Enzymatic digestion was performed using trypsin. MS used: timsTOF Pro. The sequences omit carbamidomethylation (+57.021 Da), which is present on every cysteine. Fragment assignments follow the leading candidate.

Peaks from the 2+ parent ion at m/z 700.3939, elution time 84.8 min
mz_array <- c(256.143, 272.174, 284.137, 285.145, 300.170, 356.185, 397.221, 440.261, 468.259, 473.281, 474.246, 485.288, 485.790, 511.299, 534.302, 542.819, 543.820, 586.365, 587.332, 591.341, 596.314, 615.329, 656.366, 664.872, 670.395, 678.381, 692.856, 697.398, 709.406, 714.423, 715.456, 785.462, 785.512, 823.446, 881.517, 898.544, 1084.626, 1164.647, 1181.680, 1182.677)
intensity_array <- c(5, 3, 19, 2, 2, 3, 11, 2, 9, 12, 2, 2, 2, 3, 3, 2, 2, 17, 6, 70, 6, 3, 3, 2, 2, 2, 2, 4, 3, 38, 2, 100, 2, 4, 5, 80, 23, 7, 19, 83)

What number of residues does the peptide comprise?
Residues: 12.

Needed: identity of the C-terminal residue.
That is arginine (R).

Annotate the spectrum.
473.281,y4
586.365,y5
714.423,y6
785.462,y7
898.544,y8
1084.626,y9
542.819,y9(2+)
1181.680,y10
591.341,y10(2+)
664.872,y11(2+)
615.329,b5
697.398,y6-17
881.517,y8-17
534.302,y9-17(2+)
1164.647,y10-17
656.366,y11-17(2+)
587.332,a5
256.143,internal-PW-28
272.174,internal-WL-28
284.137,internal-PW
300.170,internal-WL
397.221,internal-PWL
468.259,internal-PWLA
596.314,internal-PWLAQ
709.406,internal-PWLAQI

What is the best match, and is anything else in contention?
AFPWLAQINIAR (confidence 0.99)

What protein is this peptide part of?
C3/C5 convertase (LOC113064160, A0A6P6M1M9, Carassius auratus), residues 480 to 491 (other genes whose proteins hold it: 13).

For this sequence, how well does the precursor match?
Computed m/z 700.3959, giving -2.8 ppm error.

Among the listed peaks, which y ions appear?
y4, y5, y6, y7, y8, y9, y10 and y11.